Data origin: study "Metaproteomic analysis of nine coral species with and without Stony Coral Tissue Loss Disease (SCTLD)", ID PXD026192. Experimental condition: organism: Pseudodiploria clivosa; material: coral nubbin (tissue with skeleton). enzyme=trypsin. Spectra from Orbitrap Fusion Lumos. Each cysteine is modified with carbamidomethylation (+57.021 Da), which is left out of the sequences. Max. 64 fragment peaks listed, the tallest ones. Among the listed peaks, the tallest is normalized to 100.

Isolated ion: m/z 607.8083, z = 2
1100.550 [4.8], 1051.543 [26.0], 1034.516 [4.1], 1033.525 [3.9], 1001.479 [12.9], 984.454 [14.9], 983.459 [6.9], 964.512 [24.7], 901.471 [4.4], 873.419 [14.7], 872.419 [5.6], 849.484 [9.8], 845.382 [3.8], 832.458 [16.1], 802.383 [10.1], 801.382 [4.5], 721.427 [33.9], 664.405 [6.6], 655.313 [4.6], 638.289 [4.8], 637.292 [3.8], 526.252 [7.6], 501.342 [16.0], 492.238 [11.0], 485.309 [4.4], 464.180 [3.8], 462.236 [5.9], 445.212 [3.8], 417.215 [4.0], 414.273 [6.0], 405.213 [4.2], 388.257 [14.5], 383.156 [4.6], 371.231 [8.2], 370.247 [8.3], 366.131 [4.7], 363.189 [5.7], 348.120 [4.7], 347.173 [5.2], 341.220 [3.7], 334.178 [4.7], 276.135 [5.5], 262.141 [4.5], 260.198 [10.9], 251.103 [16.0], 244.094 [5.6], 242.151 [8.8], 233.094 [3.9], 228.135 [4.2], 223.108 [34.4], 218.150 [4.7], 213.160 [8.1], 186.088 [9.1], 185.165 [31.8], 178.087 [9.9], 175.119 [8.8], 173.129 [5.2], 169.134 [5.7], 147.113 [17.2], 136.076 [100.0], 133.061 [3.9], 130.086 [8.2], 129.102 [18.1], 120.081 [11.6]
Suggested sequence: YSN(deam)QGYIQIK
Match confidence: secure
Other candidates: none close
Mods: deamidation on N3 | Calculated mass: 1213.5979 Da | Mass error: +3.4 ppm | Explained intensity: 62% | Cleavages seen: 9 of 9 | Order not shown by the fragments: none
Identified fragments:
| m/z | ion |
|---|---|
| 136.076 | imm Y |
| 223.108 | a2 |
| 721.427 | y6 |
| 1051.543 | y9 |
| 964.512 | y8 |
| 129.102 | y1-H2O |
| 147.113 | y1 |
| 832.458 | y7-NH3 |
| 501.342 | y4 |
| 251.103 | b2 |
| 388.257 | y3 |
| 260.198 | y2 |
| 849.484 | y7 |
| 186.088 | int QG |
| 242.151 | int IQ |
| 370.247 | y3-H2O |
| 371.231 | y3-NH3 |
| 130.086 | y1-NH3 |
| 664.405 | y5 |
| 462.236 | int QGYI |
| 244.094 | int N(deam)Q |
| 334.178 | int GYI |
| 366.131 | b3 |
| 348.120 | b3-H2O |
| 405.213 | int YIQ |
| 1034.516 | y9-NH3 |
| 233.094 | b2-H2O |
| 464.180 | int N(deam)QGY |